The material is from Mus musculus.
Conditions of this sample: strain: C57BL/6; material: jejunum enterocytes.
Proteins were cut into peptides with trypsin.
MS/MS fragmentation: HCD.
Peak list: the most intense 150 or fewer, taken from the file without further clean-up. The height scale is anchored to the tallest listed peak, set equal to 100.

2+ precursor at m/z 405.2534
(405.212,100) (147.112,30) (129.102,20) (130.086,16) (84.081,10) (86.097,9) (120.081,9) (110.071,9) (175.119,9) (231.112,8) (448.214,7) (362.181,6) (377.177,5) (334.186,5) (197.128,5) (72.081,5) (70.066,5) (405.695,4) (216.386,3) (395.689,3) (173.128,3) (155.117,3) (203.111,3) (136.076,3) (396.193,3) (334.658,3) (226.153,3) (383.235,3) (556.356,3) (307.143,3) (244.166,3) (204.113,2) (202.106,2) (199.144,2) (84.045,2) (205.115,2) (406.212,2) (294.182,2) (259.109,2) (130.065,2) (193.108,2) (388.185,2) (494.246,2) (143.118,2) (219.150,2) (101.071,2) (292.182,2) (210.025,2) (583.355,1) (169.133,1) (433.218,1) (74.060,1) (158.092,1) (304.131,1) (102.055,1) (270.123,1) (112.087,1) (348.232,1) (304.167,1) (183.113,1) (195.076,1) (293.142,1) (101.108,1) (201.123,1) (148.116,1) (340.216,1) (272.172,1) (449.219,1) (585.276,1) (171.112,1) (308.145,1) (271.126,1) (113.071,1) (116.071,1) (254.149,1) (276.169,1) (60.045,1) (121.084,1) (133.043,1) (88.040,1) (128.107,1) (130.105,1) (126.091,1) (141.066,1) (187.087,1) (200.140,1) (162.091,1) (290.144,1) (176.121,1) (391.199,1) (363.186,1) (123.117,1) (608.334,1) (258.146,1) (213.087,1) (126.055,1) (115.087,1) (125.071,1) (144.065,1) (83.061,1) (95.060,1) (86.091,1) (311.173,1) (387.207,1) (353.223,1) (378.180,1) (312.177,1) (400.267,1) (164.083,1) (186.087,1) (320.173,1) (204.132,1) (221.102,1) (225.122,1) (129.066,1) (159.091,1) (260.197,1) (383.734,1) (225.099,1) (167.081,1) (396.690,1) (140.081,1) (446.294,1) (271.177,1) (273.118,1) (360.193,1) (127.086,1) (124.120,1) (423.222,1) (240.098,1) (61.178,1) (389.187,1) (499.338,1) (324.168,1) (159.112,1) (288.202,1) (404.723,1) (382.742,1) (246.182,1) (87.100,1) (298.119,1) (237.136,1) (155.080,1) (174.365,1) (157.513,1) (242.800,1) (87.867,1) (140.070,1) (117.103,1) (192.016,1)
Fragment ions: 175.12 is y1, 272.17 is y2, 400.27 is y3, 499.34 is y4, 556.36 is y5, 141.07 is b1, 254.15 is b2, 311.17 is b3, 158.09 is y1-NH3, 383.24 is y3-NH3, 113.07 is a1, 226.15 is a2, 70.07 is imm P, 72.08 is imm V, 84.08 is imm K-NH3, 86.10 is imm L/I, 101.11 is imm K, 112.09 is imm R-NH3, 87.10 is imm L/I iso1, 176.12 is y1 iso1
Hits:
1. (+26.02)-NLGVKPR: toss-up
Precursor neutral mass: 808.492 Da